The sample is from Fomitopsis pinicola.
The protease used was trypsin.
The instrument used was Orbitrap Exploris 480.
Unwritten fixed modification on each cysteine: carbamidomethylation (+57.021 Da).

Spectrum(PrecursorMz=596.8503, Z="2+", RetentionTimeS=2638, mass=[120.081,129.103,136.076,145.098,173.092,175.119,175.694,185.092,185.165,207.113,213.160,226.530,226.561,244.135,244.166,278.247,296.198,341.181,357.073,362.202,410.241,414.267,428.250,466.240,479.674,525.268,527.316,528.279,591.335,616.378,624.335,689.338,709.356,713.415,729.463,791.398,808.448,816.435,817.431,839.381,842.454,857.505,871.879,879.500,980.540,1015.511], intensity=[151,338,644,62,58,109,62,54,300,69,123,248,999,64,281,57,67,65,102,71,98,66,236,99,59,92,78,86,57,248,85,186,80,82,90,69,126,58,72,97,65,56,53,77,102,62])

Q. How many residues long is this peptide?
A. A total of 11 residues.

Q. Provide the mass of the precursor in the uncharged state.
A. Mass (neutral) 1191.686 Da, computed as (m/z − 1.00728) × 2.

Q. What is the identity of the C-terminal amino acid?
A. K, that is, lysine.

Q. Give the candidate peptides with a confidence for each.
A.
1. IVTAAIVYTNK - very strong, 99%

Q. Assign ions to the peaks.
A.
129.10	y1-H2O
136.08	Y immonium
185.17	a2
213.16	b2
296.20	b3-H2O
362.20	y3
525.27	y4
624.34	y5
808.45	y7
879.50	y8
980.54	y9